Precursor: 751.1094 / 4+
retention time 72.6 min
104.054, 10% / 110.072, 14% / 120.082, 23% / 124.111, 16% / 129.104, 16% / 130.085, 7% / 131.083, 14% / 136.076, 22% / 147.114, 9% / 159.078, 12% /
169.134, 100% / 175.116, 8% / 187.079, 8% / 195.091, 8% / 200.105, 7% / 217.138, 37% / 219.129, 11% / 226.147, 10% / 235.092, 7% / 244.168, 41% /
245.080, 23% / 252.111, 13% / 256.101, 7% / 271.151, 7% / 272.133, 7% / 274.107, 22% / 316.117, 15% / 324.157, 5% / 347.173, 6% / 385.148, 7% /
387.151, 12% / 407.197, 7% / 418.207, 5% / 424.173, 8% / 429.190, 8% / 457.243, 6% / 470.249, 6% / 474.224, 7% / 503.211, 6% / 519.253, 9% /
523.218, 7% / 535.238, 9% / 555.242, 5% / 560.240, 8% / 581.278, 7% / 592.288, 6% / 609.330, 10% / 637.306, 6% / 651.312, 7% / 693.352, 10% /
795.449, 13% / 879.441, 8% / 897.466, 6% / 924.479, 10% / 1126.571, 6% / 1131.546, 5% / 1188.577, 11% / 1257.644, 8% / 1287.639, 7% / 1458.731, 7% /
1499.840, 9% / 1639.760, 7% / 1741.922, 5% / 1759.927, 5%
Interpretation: LMSADEAAQFVNHGDKVGFSGFTGAGYPK
ID confidence: low
Peaks accounted for:
  104.05 imm. M
  110.07 imm. H
  120.08 imm. F
  129.10 y1-H2O+
  130.09 y1-NH3+
  136.08 imm. Y
  147.11 y1+
  217.14 a2+
  244.17 y2+
  274.11 int(SAD)
  316.12 int(ADE)
  347.17 int(AQF)
  387.15 int(ADEA)
  418.21 int(AAQF)
  693.35 y7+
  879.44 y9-H2O+
  1131.55 y11+
  1188.58 y12+
  1287.64 y13+

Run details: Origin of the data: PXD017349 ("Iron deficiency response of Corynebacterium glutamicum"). Species sampled: Corynebacterium glutamicum ATCC 13032. The study examines how the soil bacterium Corynebacterium glutamicum adjusts its proteome to iron limitation during growth in glucose minimal medium. Wild-type cells were grown with regular (36 µM) or low (1 µM) iron in biological triplicates, with technical replicates, and harvested in late exponential phase. They were analysed by shotgun nanoLC-MS/MS and SWATH-MS quantification. Conditions of this sample: strain: ATCC 13032; genotype: wild type; material: cells; medium: glucose minimal medium; time: late exponential phase; treatment: regular iron; dose: 36 µM iron. The sample was digested using trypsin. What were the spectra measured on? TripleTOF 6600.